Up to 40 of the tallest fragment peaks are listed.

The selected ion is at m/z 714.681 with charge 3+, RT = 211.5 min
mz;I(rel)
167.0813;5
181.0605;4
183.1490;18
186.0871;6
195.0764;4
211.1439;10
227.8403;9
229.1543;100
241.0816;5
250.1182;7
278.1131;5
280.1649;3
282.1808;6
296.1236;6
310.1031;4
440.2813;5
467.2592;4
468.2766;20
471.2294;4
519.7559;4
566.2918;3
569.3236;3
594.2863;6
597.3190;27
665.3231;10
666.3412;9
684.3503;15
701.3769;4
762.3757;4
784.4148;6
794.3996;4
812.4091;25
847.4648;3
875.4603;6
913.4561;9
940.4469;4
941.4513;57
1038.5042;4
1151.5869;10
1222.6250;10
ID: [+304.2071]-YESQEPLAGQES[+79.9663]PLPL (99%)
Modified residues: a TMTpro tag on the N-terminus and phosphorylation on S12
Molecular formula: C86[13C]7H146N19[15N]2O34P
Calculated mass: 2141.0254 Da
Explained intensity: 74%
Bonds covered: 9 of 15
From protein: 182 kDa tankyrase-1-binding protein (TNKS1BP1, Q9C0C2)
Location: 590-605
Organism: Homo sapiens
Observed mass: 2141.021 Da
Specificity: one end was not made by the enzyme
Marked peaks:
186.0871 internal GQ
211.1439 y2-H2O
229.1543 y2
282.1808 internal PLA
440.2813 a1
467.2592 internal PLAGQ
468.2766 b1
569.3236 a2
597.3190 b2
666.3412 b3-H2O
684.3503 b3
784.4148 a4
794.3996 b4-H2O
812.4091 b4
913.4561 a5
941.4513 b5
1038.5042 b6
1151.5869 b7
1222.6250 b8

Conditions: The analysed material came from Homo sapiens. Recorded for this sample: method: TMTpro 18-plex, Orbitrap HCD MS2. Digested with trypsin. The peptide ions were fragmented by HCD.